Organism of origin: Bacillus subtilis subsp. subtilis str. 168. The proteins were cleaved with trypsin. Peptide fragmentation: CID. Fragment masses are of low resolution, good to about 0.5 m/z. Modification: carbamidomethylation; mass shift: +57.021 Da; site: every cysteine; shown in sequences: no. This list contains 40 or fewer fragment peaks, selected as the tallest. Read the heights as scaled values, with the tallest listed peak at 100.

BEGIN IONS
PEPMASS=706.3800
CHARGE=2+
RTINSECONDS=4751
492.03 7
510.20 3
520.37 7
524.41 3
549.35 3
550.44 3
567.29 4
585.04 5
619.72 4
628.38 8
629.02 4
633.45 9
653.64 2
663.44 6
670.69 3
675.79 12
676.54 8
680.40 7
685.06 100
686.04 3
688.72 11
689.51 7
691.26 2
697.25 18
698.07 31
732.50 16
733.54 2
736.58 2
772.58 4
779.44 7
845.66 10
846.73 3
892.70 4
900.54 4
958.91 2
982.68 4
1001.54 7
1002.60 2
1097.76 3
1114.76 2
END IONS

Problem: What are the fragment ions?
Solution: 520.37 -> y5 | 633.45 -> y6 +I | 732.50 -> y7 +V | 845.66 -> y8 +L | 982.68 -> y9 +H | 1097.76 -> y10 +D | 585.04 -> y11^2 +A | 628.38 -> y12^2 +S | 567.29 -> b5 | 680.40 -> b6 +L | 779.44 -> b7 +V | 892.70 -> b8 +I | 697.25 -> precursor-H2O^2 | 733.54 -> y7 isotope | 846.73 -> y8 isotope

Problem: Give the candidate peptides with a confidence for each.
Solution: (carb)-LSADHLVITNGTK (85%) or other (15%)

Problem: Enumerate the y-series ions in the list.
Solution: y5, y6, y7, y8, y9, y10, y11 and y12.

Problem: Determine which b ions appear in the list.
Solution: b5, b6, b7 and b8.

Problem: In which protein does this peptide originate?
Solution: Phenylalanine--tRNA ligase beta subunit (pheT, P17922), residues 306 to 318.

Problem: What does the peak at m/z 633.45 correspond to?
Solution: At m/z 633.45 the ion is y6, which denotes the last 6 residues (ITNGTK), charge 1+.